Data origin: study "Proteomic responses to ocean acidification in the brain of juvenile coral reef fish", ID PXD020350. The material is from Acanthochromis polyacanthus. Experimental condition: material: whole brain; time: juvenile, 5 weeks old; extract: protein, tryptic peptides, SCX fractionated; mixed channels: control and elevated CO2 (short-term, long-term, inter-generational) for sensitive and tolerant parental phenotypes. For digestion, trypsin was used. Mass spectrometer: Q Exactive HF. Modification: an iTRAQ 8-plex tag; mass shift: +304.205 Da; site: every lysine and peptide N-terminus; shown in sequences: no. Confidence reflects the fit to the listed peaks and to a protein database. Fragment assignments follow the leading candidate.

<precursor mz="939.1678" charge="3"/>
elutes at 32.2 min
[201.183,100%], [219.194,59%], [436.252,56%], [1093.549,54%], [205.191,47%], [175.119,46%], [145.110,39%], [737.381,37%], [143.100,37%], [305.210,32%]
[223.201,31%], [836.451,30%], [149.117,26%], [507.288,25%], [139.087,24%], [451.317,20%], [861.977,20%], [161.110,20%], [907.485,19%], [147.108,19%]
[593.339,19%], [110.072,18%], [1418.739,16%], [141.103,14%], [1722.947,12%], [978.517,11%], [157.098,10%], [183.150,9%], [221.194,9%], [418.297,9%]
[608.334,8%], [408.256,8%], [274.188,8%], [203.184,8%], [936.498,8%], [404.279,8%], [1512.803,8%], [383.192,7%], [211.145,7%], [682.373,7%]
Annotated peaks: 175.12 y1 +R; 274.19 y2 +V; 593.34 y5 +GYV; 1512.80 y10; 1722.95 y12 +PL; 861.98 y12^2+; 436.25 b1 +M; 507.29 b2 +A; 608.33 b3 +T; 737.38 b4 +E; 836.45 b5 +V; 907.49 b6 +A; 978.52 b7 +A; 1093.55 b8 +D; 408.26 a1; 383.19 int. DPLG; 305.21 cleaved tag
Sequences that fit:
  MATEVAADPLGDEWKGYVVR | near certain
Modifications: only the fixed ones
Elemental formula: C112[13C]14H199N31[15N]2O37S
Share of listed intensity explained: 42%
Bonds covered: 12 of 19
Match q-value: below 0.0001
Measured neutral mass: 2814.482 Da